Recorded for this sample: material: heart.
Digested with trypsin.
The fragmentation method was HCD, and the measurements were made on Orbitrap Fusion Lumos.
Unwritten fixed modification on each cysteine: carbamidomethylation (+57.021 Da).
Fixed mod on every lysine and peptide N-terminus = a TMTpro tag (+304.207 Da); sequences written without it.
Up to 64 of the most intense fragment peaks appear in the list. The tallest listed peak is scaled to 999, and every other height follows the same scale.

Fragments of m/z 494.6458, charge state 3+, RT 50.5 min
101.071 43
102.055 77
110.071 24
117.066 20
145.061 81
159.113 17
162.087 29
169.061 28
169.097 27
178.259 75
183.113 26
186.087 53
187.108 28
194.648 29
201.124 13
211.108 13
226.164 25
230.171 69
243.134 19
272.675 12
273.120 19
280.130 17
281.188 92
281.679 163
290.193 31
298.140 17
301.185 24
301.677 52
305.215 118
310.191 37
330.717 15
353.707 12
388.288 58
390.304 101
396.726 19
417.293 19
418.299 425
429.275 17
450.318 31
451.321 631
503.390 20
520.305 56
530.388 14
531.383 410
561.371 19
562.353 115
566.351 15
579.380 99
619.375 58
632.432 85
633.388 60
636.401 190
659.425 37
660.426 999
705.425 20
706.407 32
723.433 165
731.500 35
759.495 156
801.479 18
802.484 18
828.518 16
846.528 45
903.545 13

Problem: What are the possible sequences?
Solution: IIEVSGQK [very high]

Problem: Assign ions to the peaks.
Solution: 101.07 (immonium Q), 102.06 (immonium E), 117.07 (internal-SG-CO), 145.06 (internal-SG), 159.11 (internal-VS-CO), 169.10 (internal-VS-H2O), 186.09 (internal-GQ), 187.11 (internal-VS), 226.16 (y1²⁺), 243.13 (internal-IE), 273.12 (internal-SGQ), 281.68 (y2-NH3²⁺), 290.19 (y2²⁺), 305.22 (intact tag), 310.19 (y3-NH3²⁺), 353.71 (y4-NH3²⁺), 390.30 (a1), 418.30 (b1), 451.32 (y1), 503.39 (a2), 531.38 (b2), 561.37 (y2-H2O), 562.35 (y2-NH3), 579.38 (y2), 619.38 (y3-NH3), 632.43 (a3), 636.40 (y3), 660.43 (b3), 705.43 (y4-H2O), 706.41 (y4-NH3), 723.43 (y4), 731.50 (a4), 759.50 (b4), 828.52 (b5-H2O), 846.53 (b5), 903.55 (b6)

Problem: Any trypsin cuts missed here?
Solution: It has none.

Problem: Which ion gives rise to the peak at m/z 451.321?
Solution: The signal at m/z 451.321 is annotated y1: the last residue (K), charge 1+.